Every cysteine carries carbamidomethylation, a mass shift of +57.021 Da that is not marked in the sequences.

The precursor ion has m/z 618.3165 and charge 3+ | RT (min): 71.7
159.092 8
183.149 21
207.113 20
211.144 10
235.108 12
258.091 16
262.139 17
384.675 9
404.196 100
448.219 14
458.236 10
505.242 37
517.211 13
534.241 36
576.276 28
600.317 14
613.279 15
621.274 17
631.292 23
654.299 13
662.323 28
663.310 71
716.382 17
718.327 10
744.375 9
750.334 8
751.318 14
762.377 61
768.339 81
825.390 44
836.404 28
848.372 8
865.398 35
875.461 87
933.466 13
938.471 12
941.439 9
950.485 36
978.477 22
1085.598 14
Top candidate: FSPNHANPIIVSAGWDK (secure, 99%)
PTMs: none
Elemental formula: C85H125N23O24
Calculated monoisotopic mass: 1851.9268 Da
Precursor error: +0.5 ppm
Explained intensity: 66%
Order taken from the database: F1-S2, P3-A6, D16-K17
Interpreted peaks:
262.139: y2
448.219: y3
505.242: y4
576.276: y5
663.310: y6
762.377: y7
875.461: y8
1085.598: y10
235.108: b2
654.299: b6
768.339: b7
384.675: b7 2+
865.398: b8
978.477: b9
750.334: b7-H2O
751.318: b7-NH3
848.372: b8-NH3
207.113: a2
950.485: a9
183.149: internal-PI-CO
211.144: internal-PI
534.241: internal-PNHAN
631.292: internal-PNHANP
159.092: Imm-W

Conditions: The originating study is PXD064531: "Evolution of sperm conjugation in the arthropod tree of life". Recorded for this sample: organism: Cuerna striata; material: spermatostyles (pooled from several males); extract: SDS-PAGE gel slice, in-gel tryptic digest; fraction: gel slice 3. The digest was prepared with trypsin. Spectrometer: Orbitrap Fusion Lumos.